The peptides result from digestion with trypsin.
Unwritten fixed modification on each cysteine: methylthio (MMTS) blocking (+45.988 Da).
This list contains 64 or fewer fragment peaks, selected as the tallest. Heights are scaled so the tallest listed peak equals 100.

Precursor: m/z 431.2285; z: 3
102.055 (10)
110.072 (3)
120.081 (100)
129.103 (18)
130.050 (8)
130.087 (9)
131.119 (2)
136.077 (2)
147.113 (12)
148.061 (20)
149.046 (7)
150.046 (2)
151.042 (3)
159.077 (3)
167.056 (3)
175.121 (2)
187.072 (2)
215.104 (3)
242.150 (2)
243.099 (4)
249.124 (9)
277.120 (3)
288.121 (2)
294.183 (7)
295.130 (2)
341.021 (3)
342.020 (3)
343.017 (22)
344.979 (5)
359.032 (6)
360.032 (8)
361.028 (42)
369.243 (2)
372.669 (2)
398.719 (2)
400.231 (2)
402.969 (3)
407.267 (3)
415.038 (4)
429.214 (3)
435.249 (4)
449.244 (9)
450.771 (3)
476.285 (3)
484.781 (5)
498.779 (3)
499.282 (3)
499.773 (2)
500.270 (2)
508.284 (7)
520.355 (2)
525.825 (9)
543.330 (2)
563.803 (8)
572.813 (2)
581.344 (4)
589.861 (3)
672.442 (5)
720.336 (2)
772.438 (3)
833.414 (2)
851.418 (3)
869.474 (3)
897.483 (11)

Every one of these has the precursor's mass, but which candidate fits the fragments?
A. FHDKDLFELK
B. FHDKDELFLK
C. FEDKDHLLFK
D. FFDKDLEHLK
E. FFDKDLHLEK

C: FEDKDHLLFK. Ion matches (b and y): 2 for A, 4 for B, 9 for C, 2 for D and 2 for E.

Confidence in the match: confident, 99%
Peak labels:
102.055	immonium E
110.072	immonium H
120.081	immonium F
129.103	y1-H2O
130.087	y1-NH3
147.113	y1
249.124	a2
277.120	b2
294.183	y2
407.267	y3
450.771	y7 2+
499.282	y8-H2O 2+
499.773	y8-NH3 2+
508.284	y8 2+
520.355	y4
563.803	y9-H2O 2+
572.813	y9 2+
772.438	y6